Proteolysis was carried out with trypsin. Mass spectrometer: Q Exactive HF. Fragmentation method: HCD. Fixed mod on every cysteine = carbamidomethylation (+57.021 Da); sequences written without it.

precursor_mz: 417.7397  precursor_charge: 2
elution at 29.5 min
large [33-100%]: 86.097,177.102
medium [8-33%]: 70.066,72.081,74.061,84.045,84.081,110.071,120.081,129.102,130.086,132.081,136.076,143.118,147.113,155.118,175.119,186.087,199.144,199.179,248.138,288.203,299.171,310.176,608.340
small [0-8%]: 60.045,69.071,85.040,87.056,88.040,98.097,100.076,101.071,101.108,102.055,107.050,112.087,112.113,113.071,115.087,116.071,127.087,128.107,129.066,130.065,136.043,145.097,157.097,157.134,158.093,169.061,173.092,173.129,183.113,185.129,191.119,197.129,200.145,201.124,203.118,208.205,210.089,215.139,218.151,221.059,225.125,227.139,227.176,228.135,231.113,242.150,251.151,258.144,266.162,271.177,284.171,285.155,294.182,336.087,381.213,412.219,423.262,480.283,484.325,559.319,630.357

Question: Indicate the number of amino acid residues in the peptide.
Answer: Peptide length = 8 residues.

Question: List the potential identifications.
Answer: SLGPVSFK
Chance of being right: 0.98

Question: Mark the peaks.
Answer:
ion	m/z
a1	60.05
imm(P)	70.07
imm(V)	72.08
imm(K-NH3)	84.08
imm(L/I)	86.10
imm(K)	101.11
imm(F)	120.08
y1-H2O	129.10
y1-NH3	130.09
y1	147.11
a2	173.13
b2-H2O	183.11
b2	201.12
b3	258.14
y2	294.18
y3	381.21
y4	480.28
y5-H2O	559.32

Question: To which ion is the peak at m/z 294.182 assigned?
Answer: m/z 294.182 corresponds to y2, i.e. the last 2 residues (FK), charge 1+.

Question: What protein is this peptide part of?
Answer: Zinc finger protein 12 (ZNF12, P17014), residues 4 to 11.

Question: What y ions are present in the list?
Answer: y1, y2, y3 and y4.